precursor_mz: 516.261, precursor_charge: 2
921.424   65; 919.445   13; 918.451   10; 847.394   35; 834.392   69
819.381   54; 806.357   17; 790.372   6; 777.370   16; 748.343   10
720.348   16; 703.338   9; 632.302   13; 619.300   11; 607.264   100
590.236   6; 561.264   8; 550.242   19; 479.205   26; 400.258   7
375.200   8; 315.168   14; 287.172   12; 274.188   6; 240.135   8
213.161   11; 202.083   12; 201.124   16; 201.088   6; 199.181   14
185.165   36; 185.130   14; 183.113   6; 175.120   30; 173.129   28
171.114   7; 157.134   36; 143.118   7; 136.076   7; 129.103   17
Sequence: ALGSAAADAQ[+0.9840]R
Conf.: 0.98
Modified residues: deamidation on Q10 | Elemental formula: C41H70N14O17 | Explained intensity: 20% | Cleavages seen: 7 of 10 | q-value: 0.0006 | Precursor neutral mass: 1030.507 Da
Fragment annotation: 157.134 a2, 175.120 y1, 185.130 b2, 375.200 y3, 561.264 y5, 632.302 y6, 703.338 y7, 790.372 y8, 847.394 y9

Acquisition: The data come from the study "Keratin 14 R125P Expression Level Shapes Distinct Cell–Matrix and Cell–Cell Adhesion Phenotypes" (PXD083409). Taxonomy: Homo sapiens. Sample details: material: integrin adhesion complexes from keratinocytes; time: 72 h culture; extract: DTBP-crosslinked integrin adhesion complex isolation, in-gel trypsin digestion. Enzyme used for proteolysis: trypsin. Instrument = Q Exactive HF.